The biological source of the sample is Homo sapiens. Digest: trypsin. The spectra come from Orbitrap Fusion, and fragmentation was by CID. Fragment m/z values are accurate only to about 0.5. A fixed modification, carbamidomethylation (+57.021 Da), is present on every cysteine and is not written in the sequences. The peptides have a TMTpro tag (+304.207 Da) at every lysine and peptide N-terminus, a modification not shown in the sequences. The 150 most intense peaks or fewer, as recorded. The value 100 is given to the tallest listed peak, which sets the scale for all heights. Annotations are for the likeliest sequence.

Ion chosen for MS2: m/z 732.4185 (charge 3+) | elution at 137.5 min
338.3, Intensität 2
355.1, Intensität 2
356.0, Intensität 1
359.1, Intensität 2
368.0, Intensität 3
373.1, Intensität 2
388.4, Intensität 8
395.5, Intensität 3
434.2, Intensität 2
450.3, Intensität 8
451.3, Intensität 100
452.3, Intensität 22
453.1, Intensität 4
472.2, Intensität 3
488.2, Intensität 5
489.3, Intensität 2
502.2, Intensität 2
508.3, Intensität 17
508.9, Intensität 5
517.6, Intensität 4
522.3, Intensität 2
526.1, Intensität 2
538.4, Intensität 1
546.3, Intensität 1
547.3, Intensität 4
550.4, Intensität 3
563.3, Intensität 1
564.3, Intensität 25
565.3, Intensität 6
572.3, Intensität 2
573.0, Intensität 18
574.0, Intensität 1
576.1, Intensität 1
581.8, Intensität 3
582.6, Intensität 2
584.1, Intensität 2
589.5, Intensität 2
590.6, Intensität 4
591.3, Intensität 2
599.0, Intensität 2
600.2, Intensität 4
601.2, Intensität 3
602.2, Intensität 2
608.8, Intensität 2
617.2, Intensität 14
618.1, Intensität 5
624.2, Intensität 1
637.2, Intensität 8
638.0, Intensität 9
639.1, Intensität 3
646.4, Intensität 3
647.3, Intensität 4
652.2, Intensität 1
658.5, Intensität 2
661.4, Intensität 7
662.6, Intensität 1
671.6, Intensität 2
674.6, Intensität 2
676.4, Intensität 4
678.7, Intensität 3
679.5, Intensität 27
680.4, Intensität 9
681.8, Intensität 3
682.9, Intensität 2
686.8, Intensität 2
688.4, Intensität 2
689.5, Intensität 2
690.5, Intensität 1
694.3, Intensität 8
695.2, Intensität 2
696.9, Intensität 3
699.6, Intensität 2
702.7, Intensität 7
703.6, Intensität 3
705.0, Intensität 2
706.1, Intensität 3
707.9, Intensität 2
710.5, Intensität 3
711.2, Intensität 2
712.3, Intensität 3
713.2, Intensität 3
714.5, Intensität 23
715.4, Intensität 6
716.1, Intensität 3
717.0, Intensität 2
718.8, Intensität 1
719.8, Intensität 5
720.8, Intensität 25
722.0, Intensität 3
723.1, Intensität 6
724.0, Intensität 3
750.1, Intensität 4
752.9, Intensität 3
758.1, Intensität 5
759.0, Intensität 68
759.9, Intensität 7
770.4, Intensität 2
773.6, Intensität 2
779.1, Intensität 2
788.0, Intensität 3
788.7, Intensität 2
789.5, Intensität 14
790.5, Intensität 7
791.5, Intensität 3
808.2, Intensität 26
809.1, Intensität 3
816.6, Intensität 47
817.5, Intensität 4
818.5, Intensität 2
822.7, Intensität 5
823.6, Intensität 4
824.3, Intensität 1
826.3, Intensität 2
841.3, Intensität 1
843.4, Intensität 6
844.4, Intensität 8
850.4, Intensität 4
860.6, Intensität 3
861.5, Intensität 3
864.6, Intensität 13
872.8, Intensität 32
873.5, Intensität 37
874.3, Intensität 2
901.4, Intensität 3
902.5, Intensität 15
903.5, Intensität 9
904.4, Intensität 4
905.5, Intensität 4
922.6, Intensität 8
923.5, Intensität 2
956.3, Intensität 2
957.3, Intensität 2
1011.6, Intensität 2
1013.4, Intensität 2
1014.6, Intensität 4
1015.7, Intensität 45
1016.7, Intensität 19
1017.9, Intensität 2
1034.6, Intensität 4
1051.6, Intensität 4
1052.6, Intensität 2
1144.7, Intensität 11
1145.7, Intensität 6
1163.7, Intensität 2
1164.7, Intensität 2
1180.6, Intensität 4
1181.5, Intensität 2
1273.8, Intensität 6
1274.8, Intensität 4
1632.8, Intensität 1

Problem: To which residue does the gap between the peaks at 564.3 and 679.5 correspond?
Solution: With a residue mass of 115.0, aspartate (D) matches the gap of 115.2.

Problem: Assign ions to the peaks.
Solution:
y1	451.3
y2	564.3
y3	679.5
y5	922.6
y6	1051.6
y7	1180.6
b2	547.3
b3	676.4
b4	789.5
b5	902.5
b6	1015.7
b6^2	508.3
b7	1144.7
b7^2	573.0
b8	1273.8
b8^2	637.2
b10^2	759.0
b11^2	816.6
y3-18	661.4
b12^2 or y12-18^2	872.8
y1 isotope	452.3
y2 isotope	565.3
y3-18 isotope	662.6
y3 isotope	680.4
b5 isotope	903.5
y5 isotope	923.5
b6 isotope	1016.7
y6 isotope	1052.6
b7 isotope	1145.7
y7 isotope	1181.5
b8 isotope	1274.8

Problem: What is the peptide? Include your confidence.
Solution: EIEILIEENEDLK
Estimated confidence: 0.99
Runners-up: none close